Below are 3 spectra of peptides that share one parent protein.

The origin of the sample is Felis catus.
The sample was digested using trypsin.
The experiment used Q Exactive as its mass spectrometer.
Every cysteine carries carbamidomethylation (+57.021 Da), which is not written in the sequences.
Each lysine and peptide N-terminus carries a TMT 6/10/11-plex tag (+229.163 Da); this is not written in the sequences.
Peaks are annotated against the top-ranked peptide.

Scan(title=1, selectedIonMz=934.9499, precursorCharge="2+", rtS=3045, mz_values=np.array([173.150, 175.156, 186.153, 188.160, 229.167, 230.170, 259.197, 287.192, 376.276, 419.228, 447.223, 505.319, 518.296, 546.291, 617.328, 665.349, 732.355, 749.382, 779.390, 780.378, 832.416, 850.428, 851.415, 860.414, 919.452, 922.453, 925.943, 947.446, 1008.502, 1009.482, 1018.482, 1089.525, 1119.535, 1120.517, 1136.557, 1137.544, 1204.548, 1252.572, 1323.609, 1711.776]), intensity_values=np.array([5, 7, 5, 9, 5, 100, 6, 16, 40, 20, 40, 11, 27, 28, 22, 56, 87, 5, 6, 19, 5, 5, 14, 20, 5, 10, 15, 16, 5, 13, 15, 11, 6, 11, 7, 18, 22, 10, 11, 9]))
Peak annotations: y1 +K = 376.276; y2 +E = 505.319; y3 +C = 665.349; y4 +N[+0.9840] = 780.378; y5 +A = 851.415; y6 +A = 922.453; y7 +S = 1009.482; y8 +Q = 1137.544; y9 +D = 1252.572; y10 +A = 1323.609; b1 +G = 287.192; b2 +C = 447.223; b3 +V = 546.291; b4 +A = 617.328; b5 +D = 732.355; b6 +Q = 860.414; b7 +S = 947.446; b8 +A = 1018.482; b9 +A = 1089.525; b10 +N[+0.9840] = 1204.548; y8-H2O = 1119.535; y8-NH3 = 1120.517; a1 = 259.197; a2 = 419.228; a3 = 518.296; a6 = 832.416; a7 = 919.452; precursor-H2O^2 = 925.943; intact tag = 230.170
Call: GCVADQSAAN[+0.9840]CEK
Confidence: confident, 99%

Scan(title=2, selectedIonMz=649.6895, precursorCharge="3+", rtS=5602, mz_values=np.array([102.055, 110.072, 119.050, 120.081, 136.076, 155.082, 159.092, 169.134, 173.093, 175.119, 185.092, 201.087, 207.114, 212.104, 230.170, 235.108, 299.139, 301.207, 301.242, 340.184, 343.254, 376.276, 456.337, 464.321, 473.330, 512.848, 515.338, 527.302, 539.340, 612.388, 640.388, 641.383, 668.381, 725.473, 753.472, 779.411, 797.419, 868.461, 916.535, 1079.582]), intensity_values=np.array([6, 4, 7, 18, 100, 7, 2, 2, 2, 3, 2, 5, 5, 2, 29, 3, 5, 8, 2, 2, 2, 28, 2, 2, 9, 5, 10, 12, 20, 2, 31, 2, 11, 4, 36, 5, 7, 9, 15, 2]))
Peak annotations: y1 +K = 376.276; y2 +Y = 539.340; y3 +E = 668.381; y4 +E = 797.419; y5 +A = 868.461; b1 +A = 301.207; b3 +PE = 527.302; b4 +L = 640.388; b5 +L = 753.472; b6 +Y = 916.535; y4-H2O = 779.411; a4 = 612.388; a5 = 725.473; AE-CO internal = 173.093; AE internal = 201.087; YA-CO internal = 207.114; YA internal = 235.108; PEL internal = 340.184; imm E = 102.055; imm Y = 136.076; intact tag = 230.170
Call: APELLYYAEEYK
Confidence: confident, 99%

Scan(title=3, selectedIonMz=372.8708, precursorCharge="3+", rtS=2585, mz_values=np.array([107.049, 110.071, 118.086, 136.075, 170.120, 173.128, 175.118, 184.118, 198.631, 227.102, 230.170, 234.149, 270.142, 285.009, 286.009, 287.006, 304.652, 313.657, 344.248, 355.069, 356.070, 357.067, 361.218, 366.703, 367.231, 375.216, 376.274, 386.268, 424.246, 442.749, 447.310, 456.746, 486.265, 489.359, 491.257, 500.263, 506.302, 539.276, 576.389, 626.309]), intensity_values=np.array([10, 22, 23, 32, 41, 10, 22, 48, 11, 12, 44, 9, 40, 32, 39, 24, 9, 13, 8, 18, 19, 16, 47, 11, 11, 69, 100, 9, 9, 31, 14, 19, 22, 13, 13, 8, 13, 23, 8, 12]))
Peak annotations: y1 +V = 118.086; b1 +R = 386.268; b4^2 +HPE = 375.216; b5^2 +Y = 456.746; b6^2 +S = 500.263; b2-NH3 = 506.302; b4-NH3^2 = 366.703; b6-H2O^2 = 491.257; imm H = 110.071; imm Y = 136.075; intact tag = 230.170
Call: RHPEYSV
Confidence: probable, 95%

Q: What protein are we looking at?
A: Albumin (ALB, P49064).

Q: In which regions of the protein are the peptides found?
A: GCVADQSAANCEK (76-88), APELLYYAEEYK (175-186), RHPEYSV (361-367).

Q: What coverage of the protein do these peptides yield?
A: Covered: 32 of 608 residues = 5%.